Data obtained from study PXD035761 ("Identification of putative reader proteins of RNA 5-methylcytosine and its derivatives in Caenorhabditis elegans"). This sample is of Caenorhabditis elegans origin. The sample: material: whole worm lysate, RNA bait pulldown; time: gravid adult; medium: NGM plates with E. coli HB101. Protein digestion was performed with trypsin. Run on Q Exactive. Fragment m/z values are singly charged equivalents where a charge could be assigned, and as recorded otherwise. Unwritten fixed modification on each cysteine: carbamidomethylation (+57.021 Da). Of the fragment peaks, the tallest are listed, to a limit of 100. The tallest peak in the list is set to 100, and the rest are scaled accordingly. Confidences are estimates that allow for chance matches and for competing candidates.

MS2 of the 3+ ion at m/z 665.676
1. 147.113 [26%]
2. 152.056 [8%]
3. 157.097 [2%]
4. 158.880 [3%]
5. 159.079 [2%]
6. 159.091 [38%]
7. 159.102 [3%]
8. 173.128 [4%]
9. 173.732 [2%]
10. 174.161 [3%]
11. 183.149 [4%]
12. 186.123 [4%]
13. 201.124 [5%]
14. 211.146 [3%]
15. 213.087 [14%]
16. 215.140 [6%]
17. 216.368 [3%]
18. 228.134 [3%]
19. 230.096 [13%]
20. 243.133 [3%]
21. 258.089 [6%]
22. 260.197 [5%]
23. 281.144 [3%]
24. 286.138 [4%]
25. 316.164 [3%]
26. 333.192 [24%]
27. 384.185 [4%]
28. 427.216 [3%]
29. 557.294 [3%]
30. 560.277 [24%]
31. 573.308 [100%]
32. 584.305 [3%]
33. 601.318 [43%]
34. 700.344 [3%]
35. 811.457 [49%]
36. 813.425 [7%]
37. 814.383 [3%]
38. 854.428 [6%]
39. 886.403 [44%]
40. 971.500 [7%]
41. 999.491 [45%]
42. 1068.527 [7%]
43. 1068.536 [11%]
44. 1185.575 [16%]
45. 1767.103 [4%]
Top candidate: ISNVTSLPDPCPLPDEIK
Reliability: 0.90
Explained intensity: 25%
Bond coverage: 6 of 17
From protein: Bms1-type G domain-containing protein (CELE_Y61A9LA.10, Q9N306)
Location: 304-321
Taxon: Caenorhabditis elegans
Measured neutral mass: 1994.006 Da
Matched peaks: 147.113 = y1 +K, 260.197 = y2 +I, 601.318 = y5 +PDE, 811.457 = y7 +PL, 1068.536 = y9 +PC, 201.124 = b2 +IS, 584.305 = b6-H2O, 173.128 = a2